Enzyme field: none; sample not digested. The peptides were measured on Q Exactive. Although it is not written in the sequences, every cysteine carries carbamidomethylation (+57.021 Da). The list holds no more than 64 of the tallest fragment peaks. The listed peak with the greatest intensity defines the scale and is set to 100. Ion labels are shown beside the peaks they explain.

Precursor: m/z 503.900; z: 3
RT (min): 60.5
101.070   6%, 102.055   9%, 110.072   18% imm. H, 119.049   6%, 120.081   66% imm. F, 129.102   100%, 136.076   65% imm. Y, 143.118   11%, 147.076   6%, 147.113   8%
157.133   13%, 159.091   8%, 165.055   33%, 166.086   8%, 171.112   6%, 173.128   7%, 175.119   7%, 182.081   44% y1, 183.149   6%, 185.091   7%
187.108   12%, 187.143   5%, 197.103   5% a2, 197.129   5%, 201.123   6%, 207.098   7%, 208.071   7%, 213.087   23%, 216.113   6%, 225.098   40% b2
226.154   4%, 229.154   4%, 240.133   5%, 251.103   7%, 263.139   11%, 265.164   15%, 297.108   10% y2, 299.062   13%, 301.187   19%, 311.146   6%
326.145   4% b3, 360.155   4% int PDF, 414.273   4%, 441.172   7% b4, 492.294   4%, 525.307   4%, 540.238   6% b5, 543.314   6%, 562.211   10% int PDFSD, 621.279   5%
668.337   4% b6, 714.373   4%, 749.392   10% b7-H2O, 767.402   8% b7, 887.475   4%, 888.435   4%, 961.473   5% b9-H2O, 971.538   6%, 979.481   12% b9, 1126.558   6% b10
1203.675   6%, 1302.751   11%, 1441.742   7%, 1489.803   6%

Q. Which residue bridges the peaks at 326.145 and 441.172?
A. A gap of 115.027 fits aspartate (D), residue mass 115.027.

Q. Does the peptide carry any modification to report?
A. No.

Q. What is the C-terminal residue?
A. Y, tyrosine.

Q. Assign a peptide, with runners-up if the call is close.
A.
  SHTDVKVPDFSDY, probability 0.99

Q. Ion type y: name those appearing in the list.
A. y1 and y2.

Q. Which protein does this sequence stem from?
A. Cytochrome b-c1 complex subunit Rieske, mitochondrial (Uqcrfs1, Q9CR68), residues 79 to 91.

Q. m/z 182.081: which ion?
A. m/z 182.081, ion y1, the last residue (Y), charge 1+.

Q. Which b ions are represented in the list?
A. b2, b3, b4, b5, b6, b7, b9 and b10.